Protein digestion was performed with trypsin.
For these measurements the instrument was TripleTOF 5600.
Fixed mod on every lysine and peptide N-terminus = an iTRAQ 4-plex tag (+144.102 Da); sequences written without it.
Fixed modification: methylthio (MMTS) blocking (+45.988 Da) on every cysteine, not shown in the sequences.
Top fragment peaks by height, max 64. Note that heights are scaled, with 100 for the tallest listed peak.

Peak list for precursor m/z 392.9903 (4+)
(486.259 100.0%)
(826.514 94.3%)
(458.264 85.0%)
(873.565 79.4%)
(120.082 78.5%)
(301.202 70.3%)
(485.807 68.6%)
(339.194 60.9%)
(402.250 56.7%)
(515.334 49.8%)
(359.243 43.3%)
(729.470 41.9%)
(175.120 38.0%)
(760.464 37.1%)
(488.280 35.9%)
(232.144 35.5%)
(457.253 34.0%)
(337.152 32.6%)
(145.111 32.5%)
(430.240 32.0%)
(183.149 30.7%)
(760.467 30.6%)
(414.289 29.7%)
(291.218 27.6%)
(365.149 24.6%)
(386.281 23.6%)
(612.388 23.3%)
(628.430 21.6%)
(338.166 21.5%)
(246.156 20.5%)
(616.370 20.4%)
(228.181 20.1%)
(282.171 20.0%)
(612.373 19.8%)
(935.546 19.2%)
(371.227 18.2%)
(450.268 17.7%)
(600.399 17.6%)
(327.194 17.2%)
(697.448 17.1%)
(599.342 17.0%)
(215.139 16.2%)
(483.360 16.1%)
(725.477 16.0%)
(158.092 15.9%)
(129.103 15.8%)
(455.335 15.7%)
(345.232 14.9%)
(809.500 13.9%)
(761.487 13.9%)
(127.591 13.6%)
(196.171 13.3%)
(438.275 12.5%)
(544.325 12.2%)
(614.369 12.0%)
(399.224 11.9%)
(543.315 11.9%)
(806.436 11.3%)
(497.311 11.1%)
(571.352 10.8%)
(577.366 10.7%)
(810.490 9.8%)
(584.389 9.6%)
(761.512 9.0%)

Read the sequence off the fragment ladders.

Converting the precursor at m/z 392.9903 (4+) to neutral mass gives 1567.932 Da.

We read the y series from the C-terminus, starting from water plus a proton (19.018):
y1 175.120: +156.102 = R
y2 246.156: +71.036 = A
y3 359.243: +113.087 = L/I
y4 488.280: +129.037 = E
y5 760.467: +272.187 = K(+144.10)
y6 873.565: +113.098 = L/I
Step from the final y ion to the whole peptide (MH+): 695.37 = unidentified residues

b series, N-terminal residue first, counted from a proton (1.007):
b1 282.171: +281.164 = H with the terminal +144.10
b2 339.194: +57.023 = G
b3 486.259: +147.065 = F
b4 599.342: +113.083 = L/I

Across the two ladders, b 599.342 to the complement of y 873.565: 97.04 = P

Peptide: HGFLPLKEIAR | calculated mass: 1567.944 Da. Caveat: nothing in these steps tells L from I.

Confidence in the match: almost certain, 99%
Peak assignments: 120.082 imm. F, 145.111 cleaved tag, 158.092 y1-NH3, 175.120 y1, 246.156 y2, 282.171 b1, 339.194 b2, 359.243 y3, 458.264 a3, 485.807 y7²⁺, 486.259 b3, 488.280 y4, 515.334 LKE internal, 571.352 a4, 599.342 b4, 612.388 PLKE internal, 760.467 y5, 873.565 y6